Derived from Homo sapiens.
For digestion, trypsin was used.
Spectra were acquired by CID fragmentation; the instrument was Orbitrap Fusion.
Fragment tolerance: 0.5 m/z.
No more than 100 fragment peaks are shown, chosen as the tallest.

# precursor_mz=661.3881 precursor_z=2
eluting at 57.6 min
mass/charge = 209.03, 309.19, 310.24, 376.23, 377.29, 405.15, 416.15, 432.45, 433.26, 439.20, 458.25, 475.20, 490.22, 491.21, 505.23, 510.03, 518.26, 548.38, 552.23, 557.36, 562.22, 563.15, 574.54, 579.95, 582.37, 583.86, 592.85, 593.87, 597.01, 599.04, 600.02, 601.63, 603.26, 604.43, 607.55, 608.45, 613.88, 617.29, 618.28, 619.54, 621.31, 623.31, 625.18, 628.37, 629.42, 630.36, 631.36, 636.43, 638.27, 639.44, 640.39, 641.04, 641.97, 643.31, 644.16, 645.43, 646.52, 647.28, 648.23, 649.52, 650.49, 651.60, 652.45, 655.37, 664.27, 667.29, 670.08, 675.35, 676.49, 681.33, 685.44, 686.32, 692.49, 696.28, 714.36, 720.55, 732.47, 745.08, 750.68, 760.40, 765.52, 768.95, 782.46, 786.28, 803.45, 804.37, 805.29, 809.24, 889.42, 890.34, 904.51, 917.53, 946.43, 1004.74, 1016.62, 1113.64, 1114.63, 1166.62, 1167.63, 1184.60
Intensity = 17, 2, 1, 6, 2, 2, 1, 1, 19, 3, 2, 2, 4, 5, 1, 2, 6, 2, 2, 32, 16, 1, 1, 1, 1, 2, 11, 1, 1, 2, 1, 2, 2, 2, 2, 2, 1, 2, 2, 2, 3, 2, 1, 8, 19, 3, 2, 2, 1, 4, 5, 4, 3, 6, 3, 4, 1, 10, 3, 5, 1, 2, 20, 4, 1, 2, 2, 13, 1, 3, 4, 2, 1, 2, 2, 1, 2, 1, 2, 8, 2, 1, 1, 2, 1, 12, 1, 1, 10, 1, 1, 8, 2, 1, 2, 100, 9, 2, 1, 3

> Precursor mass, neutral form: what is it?
The m/z less the proton mass (1.00728), all multiplied by 2, is 1320.762 Da.

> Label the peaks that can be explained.
376.23 = y1+ +K[TMT6plex] | 433.26 = y2+ +G | 562.22 = y3+ +E | 675.35 = y4+ +L | 804.37 = y5+ +E | 917.53 = y6+ +L | 1113.64 = y8+ +PV | 557.36 = y8++ | 1184.60 = y9+ +A | 592.85 = y9++ | 209.03 = b2+ +HA | 518.26 = b5+ +PVL | 647.28 = b6+ +E | 760.40 = b7+ +L | 889.42 = b8+ +E | 946.43 = b9+ +G | 629.42 = b6-H2O+ | 490.22 = a5+ | 652.45 = parent-H2O++ | 377.29 = y1+ M+1 | 563.15 = y3+ M+1 | 630.36 = b6-H2O+ M+1 | 648.23 = b6+ M+1 | 676.49 = y4+ M+1 | 805.29 = y5+ M+1 | 890.34 = b8+ M+1 | 1114.63 = y8+ M+1

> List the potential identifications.
HAPVLELEGK[TMT6plex]
Estimated probability: 0.99

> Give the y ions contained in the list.
y1, y2, y3, y4, y5, y6, y8 and y9.

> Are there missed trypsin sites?
No missed sites.

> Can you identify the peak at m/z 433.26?
The peak at m/z 433.26 belongs to y2+, i.e. the last 2 residues (GK), charge 1+.